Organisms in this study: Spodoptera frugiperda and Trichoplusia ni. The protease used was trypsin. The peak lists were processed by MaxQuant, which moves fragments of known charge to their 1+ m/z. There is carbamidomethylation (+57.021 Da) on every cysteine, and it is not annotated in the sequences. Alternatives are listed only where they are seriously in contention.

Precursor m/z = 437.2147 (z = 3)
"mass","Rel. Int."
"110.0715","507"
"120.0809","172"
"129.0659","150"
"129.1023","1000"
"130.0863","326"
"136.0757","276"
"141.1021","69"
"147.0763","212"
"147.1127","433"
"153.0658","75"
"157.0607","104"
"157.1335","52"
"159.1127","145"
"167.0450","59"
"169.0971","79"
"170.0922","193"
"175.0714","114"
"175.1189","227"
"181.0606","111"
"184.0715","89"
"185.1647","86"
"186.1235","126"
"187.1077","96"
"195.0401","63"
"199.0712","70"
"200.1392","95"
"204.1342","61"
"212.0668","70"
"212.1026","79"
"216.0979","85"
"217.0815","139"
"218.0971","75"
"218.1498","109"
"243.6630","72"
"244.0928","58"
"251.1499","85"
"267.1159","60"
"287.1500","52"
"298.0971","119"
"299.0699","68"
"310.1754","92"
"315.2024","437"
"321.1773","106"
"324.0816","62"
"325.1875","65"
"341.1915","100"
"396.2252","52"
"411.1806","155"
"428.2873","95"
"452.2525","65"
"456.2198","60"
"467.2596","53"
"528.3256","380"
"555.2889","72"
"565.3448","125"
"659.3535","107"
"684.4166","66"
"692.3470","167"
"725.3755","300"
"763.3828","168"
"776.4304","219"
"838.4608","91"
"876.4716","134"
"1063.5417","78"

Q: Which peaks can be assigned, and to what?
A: 147.1127 is y1 | 218.1498 is y2 | 315.2024 is y3 | 428.2873 is y4 | 565.3448 is y5 | 725.3755 is y6 | 838.4608 is y7 | 129.1023 is y1-H2O | 130.0863 is y1-NH3 | 200.1392 is y2-H2O | 1063.5417 is y9-H2O | 212.0668 is b2-NH3 | 411.1806 is int. ICH | 110.0715 is immonium H

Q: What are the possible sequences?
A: NNENICHLPAK (99%)

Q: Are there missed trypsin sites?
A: Missed cleavages: none.

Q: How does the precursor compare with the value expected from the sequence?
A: The deviation from the calculated m/z of 437.2154 is -1.7 ppm.

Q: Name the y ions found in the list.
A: y1, y2, y3, y4, y5, y6 and y7.